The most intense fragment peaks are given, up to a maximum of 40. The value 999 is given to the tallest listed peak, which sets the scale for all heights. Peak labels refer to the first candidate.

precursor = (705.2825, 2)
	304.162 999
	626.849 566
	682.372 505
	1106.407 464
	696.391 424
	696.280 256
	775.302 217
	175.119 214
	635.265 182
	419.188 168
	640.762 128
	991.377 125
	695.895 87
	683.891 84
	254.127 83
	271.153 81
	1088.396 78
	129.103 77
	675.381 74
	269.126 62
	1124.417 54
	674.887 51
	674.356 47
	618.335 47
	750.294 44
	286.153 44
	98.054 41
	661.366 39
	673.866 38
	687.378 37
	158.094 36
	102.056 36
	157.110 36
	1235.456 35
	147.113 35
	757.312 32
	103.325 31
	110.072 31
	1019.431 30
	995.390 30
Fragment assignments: y2 304.162, b9 1106.407, parent-18^2 696.280, b6 775.302, y1 175.119, y5 635.265, y3 419.188, y10^2 640.762, b8 991.377, b9-18 1088.396, b2-17 269.126, y9 1124.417, y6 750.294, b2 286.153, y1-17 158.094, a1 102.056, y1-18 157.110, b10 1235.456
Hits:
- ERENMDTDDER, probability 99%
Molecular formula: C52H84N18O26S
Calculated monoisotopic mass: 1408.5525 Da
Precursor error: -1.4 ppm
Matched intensity: 56%
Bond coverage: 7 of 10
Protein: 60S ribosomal export protein NMD3 (NMD3, Q96D46)
Protein's organism: Homo sapiens
Precursor neutral mass: 1408.550 Da

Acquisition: Species listed for the study: Homo sapiens and Mus musculus. Enzyme used for proteolysis: trypsin. Mass spectrometer: Q Exactive.